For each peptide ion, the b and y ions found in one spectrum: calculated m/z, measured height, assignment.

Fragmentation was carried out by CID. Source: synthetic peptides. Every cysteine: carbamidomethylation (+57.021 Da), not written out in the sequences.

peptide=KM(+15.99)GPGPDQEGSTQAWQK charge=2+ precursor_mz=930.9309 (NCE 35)
BEGIN PEAKS
275.171  4% <y2>;
276.138  3% <b2>;
333.159  3% <b3>;
414.189  1% <b8 2+>;
430.212  1% <b4>;
453.227  1% <y8 2+>;
461.251  23% <y3>;
487.233  2% <b5>;
507.221  2% <b10 2+>;
532.288  20% <y4>;
550.737  1% <b11 2+>;
581.778  1% <y10 2+>;
584.286  1% <b6>;
601.261  2% <b12 2+>;
660.346  8% <y5>;
665.291  3% <b13 2+>;
687.818  2% <y12 2+>;
699.313  58% <b7>;
700.809  18% <b14 2+>;
716.329  1% <y13 2+>;
761.394  16% <y6>;
764.855  29% <y14 2+>;
793.366  97% <y15 2+>;
793.849  97% <b15 2+>;
827.372  9% <b8>;
848.426  13% <y7>;
857.878  25% <b16 2+>;
866.883  100% <y16 2+>;
905.448  43% <y8>;
956.414  16% <b9>;
1013.436  6% <b10>;
1034.490  14% <y9>;
1100.468  7% <b11>;
1162.549  64% <y10>;
1201.515  9% <b12>;
1277.576  2% <y11>;
1329.574  14% <b13>;
1374.628  13% <y12>;
1400.611  25% <b14>;
1431.650  6% <y13>;
1528.703  12% <y14>;
1585.724  25% <y15>;
1586.690  42% <b15>;
1714.749  2% <b16>;
1732.760  1% <y16>
END PEAKS

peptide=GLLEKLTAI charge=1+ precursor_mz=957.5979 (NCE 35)
BEGIN PEAKS
284.197  1% <b3>;
413.239  5% <b4>;
541.334  6% <b5>;
545.366  4% <y5>;
654.419  38% <b6>;
674.408  3% <y6>;
755.466  42% <b7>;
787.492  2% <y7>;
826.503  100% <b8>;
900.576  1% <y8>
END PEAKS

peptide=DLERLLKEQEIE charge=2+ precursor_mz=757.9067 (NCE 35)
BEGIN PEAKS
229.118  1% <b2>;
261.145  2% <y2>;
358.161  1% <b3>;
388.195  1% <y6 2+>;
390.187  1% <y3>;
434.766  2% <b7 2+>;
499.287  4% <b8 2+>;
501.279  1% <y8 2+>;
514.262  10% <b4>;
518.246  3% <y4>;
563.317  5% <b9 2+>;
579.330  6% <y9 2+>;
627.346  28% <b5>;
643.851  2% <y10 2+>;
647.288  3% <y5>;
684.380  23% <b11 2+>;
700.393  30% <y11 2+>;
740.430  100% <b6>;
775.383  13% <y6>;
868.525  42% <b7>;
888.467  3% <y7>;
997.568  18% <b8>;
1001.551  2% <y8>;
1125.626  9% <b9>;
1157.652  1% <y9>;
1254.669  4% <b10>;
1286.695  1% <y10>;
1367.753  1% <b11>
END PEAKS

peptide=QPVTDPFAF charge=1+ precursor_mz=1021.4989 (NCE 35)
BEGIN PEAKS
325.187  4% <b3>;
384.192  2% <y3>;
426.235  3% <b4>;
481.245  100% <y4>;
541.262  29% <b5>;
596.271  12% <y5>;
638.314  1% <b6>;
697.319  25% <y6>;
785.383  16% <b7>;
796.388  5% <y7>;
856.420  98% <b8>;
893.440  13% <y8>
END PEAKS

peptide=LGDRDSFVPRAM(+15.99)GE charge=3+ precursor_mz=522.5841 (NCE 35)
BEGIN PEAKS
148.060  1% <y1>;
171.113  1% <b2>;
205.082  2% <y2>;
279.138  1% <b5 2+>;
286.140  1% <b3>;
322.654  1% <b6 2+>;
338.658  29% <y6 2+>;
352.117  1% <y3>;
388.192  6% <y7 2+>;
396.188  6% <b7 2+>;
423.154  7% <y4>;
442.241  1% <b4>;
445.722  52% <b8 2+>;
461.726  1% <y8 2+>;
494.248  1% <b9 2+>;
505.242  1% <y9 2+>;
557.268  1% <b5>;
572.299  2% <b10 2+>;
579.255  1% <y5>;
607.817  3% <b11 2+>;
640.806  1% <y11 2+>;
644.300  1% <b6>;
676.308  100% <y6>;
681.335  12% <b12 2+>;
698.320  1% <y12 2+>;
709.846  9% <b13 2+>;
726.830  2% <y13 2+>;
775.377  3% <y7>;
791.368  17% <b7>;
890.437  14% <b8>;
922.445  1% <y8>;
1009.477  1% <y9>;
1214.628  1% <b11>
END PEAKS

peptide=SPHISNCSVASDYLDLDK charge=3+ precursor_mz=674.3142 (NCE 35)
BEGIN PEAKS
218.121  2% <b4 2+>;
262.140  9% <y2>;
302.171  1% <y5 2+>;
322.151  5% <b3>;
375.224  12% <y3>;
435.235  7% <b4>;
441.216  5% <y7 2+>;
442.190  15% <b8 2+>;
484.732  11% <y8 2+>;
490.251  28% <y4>;
491.724  48% <b9 2+>;
520.251  48% <y9 2+>;
522.267  4% <b5>;
527.243  48% <b10 2+>;
569.785  12% <y10 2+>;
570.759  14% <b11 2+>;
603.335  27% <y5>;
613.301  11% <y11 2+>;
628.272  45% <b12 2+>;
636.310  10% <b6>;
693.316  6% <y12 2+>;
709.804  25% <b13 2+>;
750.338  6% <y13 2+>;
766.346  52% <b14 2+>;
766.398  52% <y6>;
796.341  9% <b7>;
823.859  19% <b15 2+>;
850.396  6% <y15 2+>;
880.401  28% <b16 2+>;
881.425  37% <y7>;
883.373  20% <b8>;
937.915  15% <b17 2+>;
967.452  4% <y17 2+>;
968.457  73% <y8>;
982.441  20% <b9>;
1039.494  100% <y9>;
1053.478  5% <b10>;
1138.563  10% <y10>;
1140.510  2% <b11>;
1225.595  3% <y11>;
1255.537  1% <b12>
END PEAKS

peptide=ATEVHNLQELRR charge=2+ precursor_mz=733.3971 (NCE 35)
BEGIN PEAKS
302.135  4% <b3>;
326.656  1% <b6 2+>;
331.220  1% <y2>;
383.198  3% <b7 2+>;
401.203  3% <b4>;
444.304  15% <y3>;
447.227  1% <b8 2+>;
464.770  1% <y7 2+>;
533.299  17% <y8 2+>;
538.262  18% <b5>;
568.291  3% <b10 2+>;
573.347  4% <y4>;
582.833  100% <y9 2+>;
646.341  16% <b11 2+>;
647.355  13% <y10 2+>;
652.305  13% <b6>;
701.405  15% <y5>;
765.389  10% <b7>;
814.489  5% <y6>;
893.448  9% <b8>;
928.532  7% <y7>;
1022.490  16% <b9>;
1065.591  3% <y8>;
1135.574  6% <b10>;
1291.675  40% <b11>;
1293.702  1% <y10>;
1394.750  1% <y11>
END PEAKS

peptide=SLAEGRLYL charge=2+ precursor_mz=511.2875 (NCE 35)
BEGIN PEAKS
201.123  37% <b2>;
272.160  16% <b3>;
295.165  17% <y2>;
311.190  1% <y5 2+>;
364.208  1% <b7 2+>;
375.711  2% <y6 2+>;
401.203  13% <b4>;
408.249  2% <y3>;
411.229  49% <y7 2+>;
445.740  87% <b8 2+>;
458.225  1% <b5>;
467.771  3% <y8 2+>;
564.350  3% <y4>;
614.326  7% <b6>;
621.372  39% <y5>;
727.410  27% <b7>;
750.414  37% <y6>;
821.452  100% <y7>;
890.473  33% <b8>;
934.536  1% <y8>
END PEAKS

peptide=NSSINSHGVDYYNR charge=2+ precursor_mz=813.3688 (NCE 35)
BEGIN PEAKS
289.114  5% <b3>;
289.162  5% <y2>;
399.180  8% <b8 2+>;
402.198  3% <b4>;
443.706  1% <y7 2+>;
452.225  10% <y3>;
506.228  2% <b10 2+>;
512.236  22% <y8 2+>;
516.241  5% <b5>;
555.752  6% <y9 2+>;
603.273  3% <b6>;
612.773  19% <y10 2+>;
615.289  100% <y4>;
669.291  8% <b12 2+>;
669.315  8% <y11 2+>;
712.831  53% <y12 2+>;
726.313  5% <b13 2+>;
730.315  35% <y5>;
740.332  23% <b7>;
756.347  33% <y13 2+>;
797.354  21% <b8>;
829.384  10% <y6>;
886.405  84% <y7>;
896.422  17% <b9>;
1011.449  59% <b10>;
1023.464  42% <y8>;
1110.496  37% <y9>;
1174.512  10% <b11>;
1224.539  56% <y10>;
1337.576  9% <b12>;
1337.623  9% <y11>;
1424.655  2% <y12>;
1451.619  4% <b13>;
1511.687  1% <y13>
END PEAKS

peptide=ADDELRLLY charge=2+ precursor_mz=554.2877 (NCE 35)
BEGIN PEAKS
182.081  30% <y1>;
187.071  3% <b2>;
295.165  9% <y2>;
302.098  3% <b3>;
350.667  1% <b6 2+>;
403.742  1% <y6 2+>;
407.209  6% <b7 2+>;
408.249  6% <y3>;
431.141  5% <b4>;
461.256  2% <y7 2+>;
463.751  73% <b8 2+>;
518.769  1% <y8 2+>;
544.225  7% <b5>;
564.350  12% <y4>;
677.434  11% <y5>;
700.326  15% <b6>;
806.477  3% <y6>;
813.410  23% <b7>;
921.504  7% <y7>;
926.494  100% <b8>;
1036.531  1% <y8>
END PEAKS

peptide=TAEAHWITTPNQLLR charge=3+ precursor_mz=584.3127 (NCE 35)
BEGIN PEAKS
173.092  1% <b2>;
175.119  2% <y1>;
201.147  1% <y3 2+>;
265.176  1% <y4 2+>;
288.203  2% <y2>;
302.135  2% <b3>;
322.198  1% <y5 2+>;
370.724  100% <y6 2+>;
373.172  3% <b4>;
401.287  5% <y3>;
405.201  6% <b7 2+>;
421.248  22% <y7 2+>;
455.725  12% <b8 2+>;
506.248  20% <b9 2+>;
510.231  11% <b5>;
528.314  10% <y9 2+>;
529.346  9% <y4>;
611.796  2% <b11 2+>;
621.354  2% <y10 2+>;
643.389  5% <y5>;
689.883  2% <y11 2+>;
696.310  5% <b6>;
725.402  7% <y12 2+>;
732.367  11% <b13 2+>;
740.441  50% <y6>;
788.910  8% <b14 2+>;
789.923  20% <y13 2+>;
809.394  9% <b7>;
825.442  4% <y14 2+>;
841.489  11% <y7>;
910.442  7% <b8>;
942.537  12% <y8>;
1011.489  21% <b9>;
1055.621  1% <y9>;
1108.542  1% <b10>
END PEAKS